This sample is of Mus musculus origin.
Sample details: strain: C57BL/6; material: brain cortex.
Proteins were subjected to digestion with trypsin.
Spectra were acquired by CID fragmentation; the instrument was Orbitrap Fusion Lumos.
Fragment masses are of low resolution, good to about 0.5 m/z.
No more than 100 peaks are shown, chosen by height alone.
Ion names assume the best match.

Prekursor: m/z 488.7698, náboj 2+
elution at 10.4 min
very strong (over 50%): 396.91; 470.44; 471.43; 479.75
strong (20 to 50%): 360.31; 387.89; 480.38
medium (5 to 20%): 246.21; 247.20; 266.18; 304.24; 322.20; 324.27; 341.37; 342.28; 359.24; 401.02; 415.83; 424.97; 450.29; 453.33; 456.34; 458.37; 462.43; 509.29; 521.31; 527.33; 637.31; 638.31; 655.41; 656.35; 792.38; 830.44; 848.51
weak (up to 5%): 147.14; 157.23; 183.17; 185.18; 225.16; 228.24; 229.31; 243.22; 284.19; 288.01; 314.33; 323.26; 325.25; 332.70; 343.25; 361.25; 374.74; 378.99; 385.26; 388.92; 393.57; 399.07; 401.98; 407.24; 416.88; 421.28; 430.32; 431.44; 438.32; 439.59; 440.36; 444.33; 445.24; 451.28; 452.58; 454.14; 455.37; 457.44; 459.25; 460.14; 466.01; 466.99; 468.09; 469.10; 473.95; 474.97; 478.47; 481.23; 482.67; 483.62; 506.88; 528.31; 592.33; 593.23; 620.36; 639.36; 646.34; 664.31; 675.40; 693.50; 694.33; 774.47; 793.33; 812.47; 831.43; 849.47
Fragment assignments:
- y1, 147.14
- a2, 157.23
- b2, 185.18
- y2-H2O, 266.18
- y2, 284.19
- b3-H2O, 304.24
- b3, 322.20
- y3, 385.26
- y7-H2O++, 387.89
- y7++, 396.91
- b8++, 415.83
- y4-H2O, 438.32
- b4, 450.29
- b4 M+1, 451.28
- y8++, 453.33
- y4, 456.34
- precursor-H2O++, 479.75
- y5-H2O, 509.29
- b5, 521.31
- y5, 527.33
- y5 M+1, 528.31
- b6, 592.33
- b6 M+1, 593.23
- y6-NH3, 638.31
- y6-NH3 M+1, 639.36
- y6, 655.41
- y6 M+1, 656.35
- b7-H2O, 675.40
- y7, 792.38
- y7 M+1, 793.33
- b8-H2O, 812.47
- b8, 830.44
- b8 M+1, 831.43
Potential peptides:
- AIHQAATHK (secure, 99%)
Modifications: none; Formula: C42H69N15O12; Monoisotopic mass: 975.5250 Da; Precursor mass error: +0.0 ppm; Source protein: Ras and Rab interactor 1 (Rin1, Q921Q7); Residues: 152-160; Taxon: Mus musculus; Measured neutral mass: 975.525 Da; Stretches of unproven order: none